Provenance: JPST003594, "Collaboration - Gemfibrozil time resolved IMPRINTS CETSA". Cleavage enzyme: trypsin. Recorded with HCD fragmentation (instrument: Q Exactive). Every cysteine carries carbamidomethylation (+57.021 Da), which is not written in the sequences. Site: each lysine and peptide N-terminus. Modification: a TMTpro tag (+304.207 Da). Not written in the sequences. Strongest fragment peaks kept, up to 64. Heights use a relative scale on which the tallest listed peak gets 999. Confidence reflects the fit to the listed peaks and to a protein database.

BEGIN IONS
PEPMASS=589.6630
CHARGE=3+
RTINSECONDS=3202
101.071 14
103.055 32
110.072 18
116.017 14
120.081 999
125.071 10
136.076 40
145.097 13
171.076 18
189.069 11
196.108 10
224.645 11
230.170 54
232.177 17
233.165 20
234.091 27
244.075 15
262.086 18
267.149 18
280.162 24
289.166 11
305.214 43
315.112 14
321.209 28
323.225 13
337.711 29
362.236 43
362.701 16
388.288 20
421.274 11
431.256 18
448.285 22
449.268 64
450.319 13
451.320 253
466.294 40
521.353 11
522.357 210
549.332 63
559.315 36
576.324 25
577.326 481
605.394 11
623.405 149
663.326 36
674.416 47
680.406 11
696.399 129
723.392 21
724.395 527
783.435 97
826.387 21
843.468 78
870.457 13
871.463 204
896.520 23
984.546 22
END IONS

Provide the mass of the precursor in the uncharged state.
The value is 1765.967 Da, the product of (m/z − 1.00728) and 3.

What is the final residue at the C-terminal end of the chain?
K = lysine.

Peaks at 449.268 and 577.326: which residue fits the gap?
That is a gap of 128.058, so it matches glutamine (Q) (residue mass 128.059).

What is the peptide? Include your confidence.
GSQFFICTAK (prob. 99%)

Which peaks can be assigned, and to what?
Q immonium (101.07); F immonium (120.08); int(CT-CO) (234.09); int(CT-H2O) (244.08); int(CT) (262.09); whole tag (305.21); b1 (362.24); a2 (421.27); b2-H2O (431.26); b2 (449.27); y1 (451.32); y2 (522.36); a3 (549.33); b3-H2O (559.32); b3 (577.33); y3-H2O (605.39); y3 (623.41); a4 (696.40); b4 (724.40); y4 (783.44); a5 (843.47); b5 (871.46); y5 (896.52); b6 (984.55)

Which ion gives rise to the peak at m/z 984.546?
That peak, m/z 984.546, is b6: the first 6 residues (GSQFFI), charge 1+.

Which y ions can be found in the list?
y1, y2, y3, y4 and y5.

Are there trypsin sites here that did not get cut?
There are none.

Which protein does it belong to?
Peptidyl-prolyl cis-trans isomerase A-like 4G (PPIAL4G, P0DN37), residues 109 to 118 (shared; other genes: 2).